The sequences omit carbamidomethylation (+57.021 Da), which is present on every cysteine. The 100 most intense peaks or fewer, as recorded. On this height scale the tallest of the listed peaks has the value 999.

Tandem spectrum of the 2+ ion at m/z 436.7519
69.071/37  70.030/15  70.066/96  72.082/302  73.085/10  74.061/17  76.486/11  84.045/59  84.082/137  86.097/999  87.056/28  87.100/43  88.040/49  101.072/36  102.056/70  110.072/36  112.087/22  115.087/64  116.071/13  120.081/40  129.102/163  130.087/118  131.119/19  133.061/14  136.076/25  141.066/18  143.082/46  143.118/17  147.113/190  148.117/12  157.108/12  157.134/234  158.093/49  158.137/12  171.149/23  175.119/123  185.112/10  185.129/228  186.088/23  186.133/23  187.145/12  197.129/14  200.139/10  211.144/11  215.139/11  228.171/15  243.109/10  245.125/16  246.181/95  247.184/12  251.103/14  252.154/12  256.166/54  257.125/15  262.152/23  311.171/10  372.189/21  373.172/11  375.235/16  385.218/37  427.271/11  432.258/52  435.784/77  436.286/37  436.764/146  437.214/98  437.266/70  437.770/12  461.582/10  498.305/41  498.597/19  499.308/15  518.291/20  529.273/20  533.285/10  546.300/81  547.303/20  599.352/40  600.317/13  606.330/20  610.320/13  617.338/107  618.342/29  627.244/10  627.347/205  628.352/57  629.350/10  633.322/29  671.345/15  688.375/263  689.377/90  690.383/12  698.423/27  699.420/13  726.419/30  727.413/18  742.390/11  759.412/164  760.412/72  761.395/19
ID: IAAANGLSR 99%
Molecular formula: C36H65N13O12 | Error: +1.9 ppm | Backbone bonds with an ion: 8 of 8 | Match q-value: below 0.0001 | Observed mass: 871.489 Da | Stretches of unproven order: none
Explained peaks:
175.119 y1
262.152 y2
375.235 y3
432.258 y4
546.300 y5
617.338 y6
688.375 y7
759.412 y8
185.129 b2
256.166 b3
157.108 y1-H2O
158.093 y1-NH3
245.125 y2-NH3
529.273 y5-NH3
671.345 y7-NH3
742.390 y8-NH3
157.134 a2
228.171 a3
115.087 internal-AA-CO
143.082 internal-AA
186.088 internal-AN
243.109 internal-ANG
257.125 internal-AAN
372.189 internal-NGLS
86.097 imm. L/I
87.056 imm. N
112.087 imm. R-NH3
87.100 imm. L/I iso1
158.137 a2 iso1
186.133 b2 iso1
547.303 y5 iso1
618.342 y6 iso1
689.377 y7 iso1
690.383 y7 iso2
760.412 y8 iso1

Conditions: Proteolytic enzyme: trypsin. Fragmentation: HCD.